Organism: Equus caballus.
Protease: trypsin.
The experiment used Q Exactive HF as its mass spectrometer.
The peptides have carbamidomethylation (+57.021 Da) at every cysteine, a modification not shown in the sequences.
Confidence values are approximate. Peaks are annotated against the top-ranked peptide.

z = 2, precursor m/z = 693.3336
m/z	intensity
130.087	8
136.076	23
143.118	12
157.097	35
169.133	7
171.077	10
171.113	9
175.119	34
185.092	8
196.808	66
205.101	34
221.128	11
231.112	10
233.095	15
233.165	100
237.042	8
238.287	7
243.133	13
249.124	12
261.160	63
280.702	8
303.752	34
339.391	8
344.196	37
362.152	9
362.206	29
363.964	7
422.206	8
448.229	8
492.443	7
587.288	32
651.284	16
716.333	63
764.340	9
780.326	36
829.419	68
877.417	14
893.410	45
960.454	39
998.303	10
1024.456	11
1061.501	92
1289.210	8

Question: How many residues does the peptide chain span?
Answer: Number of residues: 11.

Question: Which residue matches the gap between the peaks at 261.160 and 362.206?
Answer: The gap comes to 101.046. The residue that fits is threonine (T), residue mass 101.048.

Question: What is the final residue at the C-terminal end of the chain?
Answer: Arginine, symbol R.

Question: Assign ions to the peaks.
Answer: 233.165 -> a(2), 1061.501 -> y(9)-64, 829.419 -> y(7)-64, 261.160 -> b(2), 716.333 -> y(6)-64, 893.410 -> y(7), 960.454 -> y(8)-64, 344.196 -> b(3)-18, 780.326 -> y(6), 175.119 -> y(1), 587.288 -> y(5)-64, 362.206 -> b(3), 651.284 -> y(5), 1024.456 -> y(8)

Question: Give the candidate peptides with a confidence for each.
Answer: LFTMLENSQM(+15.99)R - confident, 99%

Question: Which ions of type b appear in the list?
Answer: b2 and b3.

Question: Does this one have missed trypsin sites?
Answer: No missed cleavages.

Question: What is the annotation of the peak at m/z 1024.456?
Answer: The annotation at m/z 1024.456 is y(8), which stands for the last 8 residues (MLENSQMR), charge 1+.

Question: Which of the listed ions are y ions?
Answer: y1, y5, y6, y7 and y8.